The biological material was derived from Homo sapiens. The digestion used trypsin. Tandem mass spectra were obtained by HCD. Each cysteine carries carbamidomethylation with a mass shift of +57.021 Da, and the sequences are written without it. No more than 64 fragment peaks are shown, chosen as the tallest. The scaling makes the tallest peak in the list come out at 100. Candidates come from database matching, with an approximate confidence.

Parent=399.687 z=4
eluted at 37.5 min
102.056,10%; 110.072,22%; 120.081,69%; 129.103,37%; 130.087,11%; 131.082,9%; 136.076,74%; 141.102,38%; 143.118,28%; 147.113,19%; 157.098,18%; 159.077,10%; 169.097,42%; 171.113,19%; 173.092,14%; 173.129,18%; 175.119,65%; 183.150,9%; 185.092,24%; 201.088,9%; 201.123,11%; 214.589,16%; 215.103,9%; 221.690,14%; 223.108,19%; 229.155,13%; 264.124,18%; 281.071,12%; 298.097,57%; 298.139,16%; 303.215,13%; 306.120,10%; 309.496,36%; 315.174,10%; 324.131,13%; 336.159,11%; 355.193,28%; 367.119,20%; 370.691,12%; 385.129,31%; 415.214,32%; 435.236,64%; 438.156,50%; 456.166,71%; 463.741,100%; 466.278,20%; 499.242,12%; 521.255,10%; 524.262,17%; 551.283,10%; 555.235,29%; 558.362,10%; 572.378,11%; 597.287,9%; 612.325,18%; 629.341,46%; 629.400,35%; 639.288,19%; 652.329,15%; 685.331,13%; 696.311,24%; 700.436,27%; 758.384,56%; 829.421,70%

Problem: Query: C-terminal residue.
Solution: The residue is arginine (R).

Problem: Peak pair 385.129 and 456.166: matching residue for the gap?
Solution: That is a gap of 71.037, so it matches alanine (A) (residue mass 71.037).

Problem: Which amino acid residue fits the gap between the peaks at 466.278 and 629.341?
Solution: Spacing 163.063 -> tyrosine (Y), residue mass 163.063.

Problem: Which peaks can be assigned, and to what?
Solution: 175.119 is y1 +R | 303.215 is y2 +K | 466.278 is y3 +Y | 629.341 is y4 +Y | 315.174 is y4++ | 758.384 is y5 +E | 829.421 is y6 +A | 415.214 is y6++ | 463.741 is y7++ +P | 309.496 is y7+++ | 521.255 is y8++ +D | 298.097 is b2 +CH | 385.129 is b3 +S | 456.166 is b4 +A | 555.235 is b5 +V | 370.691 is y5-H2O++ | 367.119 is b3-H2O | 438.156 is b4-H2O | 131.082 is int. SA-CO | 141.102 is int. PA-CO | 143.118 is int. AV-CO | 159.077 is int. SA | 169.097 is int. PA | 171.113 is int. AV | 173.092 is int. AE-CO | 201.088 is int. AE | 215.103 is int. VD | 298.139 is int. PAE | 102.056 is imm(E) | 110.072 is imm(H) | 136.076 is imm(Y)

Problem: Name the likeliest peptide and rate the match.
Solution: CHSAVDPAEYYKR
Assignment confidence: 0.99

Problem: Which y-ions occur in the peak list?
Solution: y1, y2, y3, y4, y5, y6, y7 and y8.

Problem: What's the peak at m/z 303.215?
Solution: The ion y2 gives the peak at m/z 303.215; it corresponds to the last 2 residues (KR), charge 1+.